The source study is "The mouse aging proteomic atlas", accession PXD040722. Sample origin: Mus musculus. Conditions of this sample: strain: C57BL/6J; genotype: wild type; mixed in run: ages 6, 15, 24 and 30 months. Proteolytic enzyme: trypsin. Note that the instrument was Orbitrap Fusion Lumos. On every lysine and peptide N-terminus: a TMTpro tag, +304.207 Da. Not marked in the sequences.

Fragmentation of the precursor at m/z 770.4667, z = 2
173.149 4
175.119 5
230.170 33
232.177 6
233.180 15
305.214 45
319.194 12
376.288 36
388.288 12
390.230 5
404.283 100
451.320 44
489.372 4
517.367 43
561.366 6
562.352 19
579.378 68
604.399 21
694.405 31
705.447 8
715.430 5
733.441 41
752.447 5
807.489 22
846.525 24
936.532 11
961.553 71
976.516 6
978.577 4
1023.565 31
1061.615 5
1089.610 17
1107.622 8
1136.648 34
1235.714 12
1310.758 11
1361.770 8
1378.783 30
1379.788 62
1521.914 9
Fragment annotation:
ion	m/z
y1 +K	451.320
y2 +Q	579.378
y3 +D	694.405
y4 +L	807.489
y5 +E	936.532
y6 +S	1023.565
y7 +L	1136.648
b1 +V	404.283
b2 +L	517.367
b3 +S	604.399
b4 +E	733.441
b5 +L	846.525
b6 +D	961.553
b7 +Q	1089.610
y2-H2O	561.366
y2-NH3	562.352
b4-H2O	715.430
a1	376.288
a2	489.372
a4	705.447
a7	1061.615
whole tag	305.214
Candidates:
- VLSELDQK (prob. 0.99)
PTMs: only the fixed ones
Calculated monoisotopic mass: 1538.9165 Da
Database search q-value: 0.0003
From protein: Tyrosine-protein phosphatase non-receptor type 23 (Ptpn23, Q6PB44)
Residues: 645-652
Taxon: Mus musculus
Neutral mass: 1538.919 Da
Order taken from the database: none